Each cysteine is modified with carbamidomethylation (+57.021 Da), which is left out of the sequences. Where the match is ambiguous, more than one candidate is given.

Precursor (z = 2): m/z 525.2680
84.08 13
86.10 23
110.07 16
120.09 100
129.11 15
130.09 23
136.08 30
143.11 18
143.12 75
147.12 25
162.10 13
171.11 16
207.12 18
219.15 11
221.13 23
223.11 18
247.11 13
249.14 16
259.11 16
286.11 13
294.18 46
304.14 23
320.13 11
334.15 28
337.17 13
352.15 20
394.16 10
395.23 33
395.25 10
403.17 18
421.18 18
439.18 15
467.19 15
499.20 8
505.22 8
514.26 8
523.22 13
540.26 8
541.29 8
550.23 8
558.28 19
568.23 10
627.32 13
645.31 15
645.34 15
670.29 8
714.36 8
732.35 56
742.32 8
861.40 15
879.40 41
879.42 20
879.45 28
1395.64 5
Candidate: AVFSSYTFK - 0.99
Modifications: none | Explained intensity: 34% | Cleavages seen: 6 of 8 | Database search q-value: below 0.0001 | Protein match: UDP-N-acetylglucosamine--N-acetylmuramyl-(pentapeptide) pyrophosphoryl-undecaprenol N-acetylglucosamine transferase (murG, A0A7K1P0R9) | Protein positions: 140-148
Peak labels: 84.08 (imm(K-NH3)); 130.09 (y_1-NH3); 136.08 (imm(Y)); 143.11 (a_2); 171.11 (b_2); 294.18 (y_2); 352.15 (internal-SYT); 395.23 (y_3); 439.18 (internal-SSYT); 540.26 (y_4-H2O); 558.28 (y_4); 627.32 (y_5-H2O); 645.34 (y_5); 714.36 (y_6-H2O); 732.35 (y_6); 861.40 (y_7-H2O); 879.42 (y_7)

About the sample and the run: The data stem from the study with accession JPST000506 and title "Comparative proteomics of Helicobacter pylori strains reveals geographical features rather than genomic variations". Experimental condition: organism: Helicobacter pylori. Protein cleavage by trypsin.